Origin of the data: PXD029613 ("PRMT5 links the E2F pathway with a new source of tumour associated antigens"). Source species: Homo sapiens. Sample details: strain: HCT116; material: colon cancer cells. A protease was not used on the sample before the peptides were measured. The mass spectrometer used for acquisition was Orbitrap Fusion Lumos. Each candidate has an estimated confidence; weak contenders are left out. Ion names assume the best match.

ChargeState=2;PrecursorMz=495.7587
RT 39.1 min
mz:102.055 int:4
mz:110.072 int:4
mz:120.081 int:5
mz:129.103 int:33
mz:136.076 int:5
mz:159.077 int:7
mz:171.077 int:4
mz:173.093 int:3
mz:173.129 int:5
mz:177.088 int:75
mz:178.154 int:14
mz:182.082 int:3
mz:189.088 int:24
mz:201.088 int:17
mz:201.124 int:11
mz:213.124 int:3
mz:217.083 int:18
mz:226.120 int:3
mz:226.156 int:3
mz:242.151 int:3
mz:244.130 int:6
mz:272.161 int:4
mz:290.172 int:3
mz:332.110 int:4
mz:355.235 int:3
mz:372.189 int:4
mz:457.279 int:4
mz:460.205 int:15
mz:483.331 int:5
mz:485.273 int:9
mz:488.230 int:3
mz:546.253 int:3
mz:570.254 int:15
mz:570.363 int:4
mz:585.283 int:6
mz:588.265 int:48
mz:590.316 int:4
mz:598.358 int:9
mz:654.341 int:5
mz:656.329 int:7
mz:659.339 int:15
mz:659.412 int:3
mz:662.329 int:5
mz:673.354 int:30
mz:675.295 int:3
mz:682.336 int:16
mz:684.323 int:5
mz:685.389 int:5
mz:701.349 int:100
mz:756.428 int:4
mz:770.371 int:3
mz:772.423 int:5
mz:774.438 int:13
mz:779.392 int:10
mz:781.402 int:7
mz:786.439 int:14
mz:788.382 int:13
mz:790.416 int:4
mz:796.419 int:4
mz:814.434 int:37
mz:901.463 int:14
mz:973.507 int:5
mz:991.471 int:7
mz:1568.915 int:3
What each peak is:
- 102.055: E immonium
- 159.077: y2-18
- 173.129: int LS-28
- 177.088: y2
- 189.088: a2
- 201.124: int LS
- 217.083: b2
- 242.151: int QI
- 244.130: int DK
- 272.161: y3-18
- 290.172: y3
- 332.110: b3
- 355.235: int QIL
- 372.189: int DKQ
- 460.205: b4
- 483.331: int KQIL
- 485.273: int DKQI
- 570.254: b5-18
- 588.265: b5
- 659.412: y6
- 673.354: a6
- 684.323: b6-17
- 701.349: b6
- 756.428: y7-18
- 774.438: y7
- 786.439: a7
- 796.419: b7-18
- 814.434: b7
- 901.463: b8
Ranking:
1. SEDKQILSA, very high, 99%
Modified residues: none; Theoretical neutral mass: 989.5029 Da; Precursor mass error: -0.1 ppm; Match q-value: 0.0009; Source protein: Serine-threonine kinase receptor-associated protein (STRAP, Q9Y3F4); Organism: Homo sapiens; Observed mass: 989.503 Da; Residues whose order the peaks leave open: S1-E2